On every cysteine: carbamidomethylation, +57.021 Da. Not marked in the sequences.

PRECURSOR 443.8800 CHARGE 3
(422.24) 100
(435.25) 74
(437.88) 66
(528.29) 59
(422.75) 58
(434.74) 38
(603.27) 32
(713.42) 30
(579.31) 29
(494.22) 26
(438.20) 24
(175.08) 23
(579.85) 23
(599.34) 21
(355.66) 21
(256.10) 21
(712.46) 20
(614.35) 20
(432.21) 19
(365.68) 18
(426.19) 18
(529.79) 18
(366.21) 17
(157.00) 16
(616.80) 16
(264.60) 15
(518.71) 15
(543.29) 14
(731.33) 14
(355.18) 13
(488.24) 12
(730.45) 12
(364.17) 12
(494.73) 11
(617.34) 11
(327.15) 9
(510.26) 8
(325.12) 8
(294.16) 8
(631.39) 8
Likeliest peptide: PGTTMDQAPHFK
Match confidence: 99%
Modifications: none | Calculated mass: 1328.6183 Da | Precursor error: -0.1 ppm | Bonds covered: 8 of 11 | Residues the ladder does not order: G2-T3, P9-H10, F11-K12
What each peak is: 256.10 = b3 | 294.16 = y2 | 325.12 = y8+++ | 364.17 = y6++ | 366.21 = b7++ | 437.88 = precursor-H2O+++ | 488.24 = b5 | 518.71 = b10++ | 528.29 = y4 | 599.34 = y5 | 603.27 = b6 | 616.80 = y11++ | 731.33 = b7

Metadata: Species sampled: Acidithiobacillus caldus. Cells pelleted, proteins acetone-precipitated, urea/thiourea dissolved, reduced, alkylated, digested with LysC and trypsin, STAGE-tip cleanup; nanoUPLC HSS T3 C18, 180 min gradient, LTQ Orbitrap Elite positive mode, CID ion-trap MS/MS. The sample: material: planktonic cells. The digestion used trypsin. Instrument: LTQ Orbitrap Elite. Fragment masses are of low resolution, good to about 0.5 m/z.